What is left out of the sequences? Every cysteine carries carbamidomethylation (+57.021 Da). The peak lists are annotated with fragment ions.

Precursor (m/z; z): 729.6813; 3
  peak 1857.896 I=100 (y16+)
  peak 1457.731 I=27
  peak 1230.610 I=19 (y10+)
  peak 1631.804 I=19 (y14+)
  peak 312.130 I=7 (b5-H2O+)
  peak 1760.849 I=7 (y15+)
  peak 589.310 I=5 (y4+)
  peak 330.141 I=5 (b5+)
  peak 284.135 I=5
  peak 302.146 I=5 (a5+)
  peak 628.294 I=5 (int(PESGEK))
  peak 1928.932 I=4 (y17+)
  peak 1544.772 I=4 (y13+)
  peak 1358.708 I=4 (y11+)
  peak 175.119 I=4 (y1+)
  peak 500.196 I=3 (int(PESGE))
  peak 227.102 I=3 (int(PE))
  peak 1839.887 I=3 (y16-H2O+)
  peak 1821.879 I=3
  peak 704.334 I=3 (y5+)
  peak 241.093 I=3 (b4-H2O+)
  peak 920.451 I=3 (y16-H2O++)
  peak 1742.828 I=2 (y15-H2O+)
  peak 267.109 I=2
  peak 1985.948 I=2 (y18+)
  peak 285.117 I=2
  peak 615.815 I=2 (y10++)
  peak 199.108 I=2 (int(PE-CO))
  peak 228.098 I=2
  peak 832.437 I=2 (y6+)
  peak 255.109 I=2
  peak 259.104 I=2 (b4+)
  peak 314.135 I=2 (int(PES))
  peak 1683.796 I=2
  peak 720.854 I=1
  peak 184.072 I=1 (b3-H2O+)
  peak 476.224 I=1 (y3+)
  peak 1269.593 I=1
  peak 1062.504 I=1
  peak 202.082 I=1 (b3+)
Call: GGSGAPESGEKPATEKDIWDR
Chance of being right: 0.99
Mods: none
Chemical formula: C92H143N27O35
Monoisotopic mass: 2186.0240 Da
Mass error: -0.9 ppm
Share of listed intensity explained: 82%
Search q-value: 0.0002
Source protein: GB1/RHD3-type G domain-containing protein (SEY1, A0A8S8ZF01)
Species: Sordaria macrospora
Neutral mass: 2186.022 Da
Stretches of unproven order: G1-S3, G9-E10, P12-E15, W19-D20

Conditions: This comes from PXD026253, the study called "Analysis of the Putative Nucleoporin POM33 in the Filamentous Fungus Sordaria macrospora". The origin of the sample is Sordaria macrospora. Mycelium grown 3 d in liquid BMM; anti-TagRFP-T immunoprecipitation on Protein G Dynabeads; SDS-PAGE, lanes cut into 4 pieces, tryptic in-gel digestion, C18 StageTips; nanoLC C18 94 min gradient, Q Exactive HF, top10 HCD DDA; MaxQuant LFQ. Experimental condition: material: mycelium; medium: biomalt maize medium (BMM), liquid; time: 3 days growth; extract: anti-TagRFP-T pulldown, in-gel tryptic digest. Cleavage enzyme: trypsin. The instrument used was Q Exactive HF. These are deconvoluted peaks, so an ion of higher charge, the precursor included, can appear at its 1+ m/z.